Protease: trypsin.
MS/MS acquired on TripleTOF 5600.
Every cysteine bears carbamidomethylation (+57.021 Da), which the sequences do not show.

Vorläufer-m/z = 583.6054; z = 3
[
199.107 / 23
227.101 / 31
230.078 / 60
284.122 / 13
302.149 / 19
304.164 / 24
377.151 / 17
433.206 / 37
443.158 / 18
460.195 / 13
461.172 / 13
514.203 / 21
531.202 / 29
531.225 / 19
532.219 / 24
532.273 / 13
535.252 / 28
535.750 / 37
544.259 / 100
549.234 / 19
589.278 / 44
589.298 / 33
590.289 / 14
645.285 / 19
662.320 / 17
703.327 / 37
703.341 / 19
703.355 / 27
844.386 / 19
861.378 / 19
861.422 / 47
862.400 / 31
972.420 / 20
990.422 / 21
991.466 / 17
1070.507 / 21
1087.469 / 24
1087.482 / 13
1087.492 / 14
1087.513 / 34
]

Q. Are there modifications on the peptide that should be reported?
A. No modification to report.

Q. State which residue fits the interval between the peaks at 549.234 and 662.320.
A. It works out to 113.086, which fits leucine or isoleucine (L/I) (residue mass 113.084).

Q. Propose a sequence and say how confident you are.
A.
1. DNFTAIPEGTNGVEER, firm, 99%

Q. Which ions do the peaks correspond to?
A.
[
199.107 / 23 [unknown]
227.101 / 31 [unknown]
230.078 / 60 [b2]
284.122 / 13 [unknown]
302.149 / 19 [unknown]
304.164 / 24 [y2]
377.151 / 17 [b3]
433.206 / 37 [y3]
443.158 / 18 [unknown]
460.195 / 13 [unknown]
461.172 / 13 [b4-NH3]
514.203 / 21 [unknown]
531.202 / 29 [unknown]
531.225 / 19 [b5-H2O]
532.219 / 24 [unknown]
532.273 / 13 [y4]
535.252 / 28 [y10-H2O++]
535.750 / 37 [y10-NH3++]
544.259 / 100 [y10++]
549.234 / 19 [b5]
589.278 / 44 [unknown]
589.298 / 33 [y5]
590.289 / 14 [unknown]
645.285 / 19 [b6-NH3]
662.320 / 17 [b6]
703.327 / 37 [unknown]
703.341 / 19 [y6]
703.355 / 27 [unknown]
844.386 / 19 [y8-NH3]
861.378 / 19 [unknown]
861.422 / 47 [y8]
862.400 / 31 [unknown]
972.420 / 20 [unknown]
990.422 / 21 [unknown]
991.466 / 17 [unknown]
1070.507 / 21 [unknown]
1087.469 / 24 [unknown]
1087.482 / 13 [unknown]
1087.492 / 14 [y10]
1087.513 / 34 [unknown]
]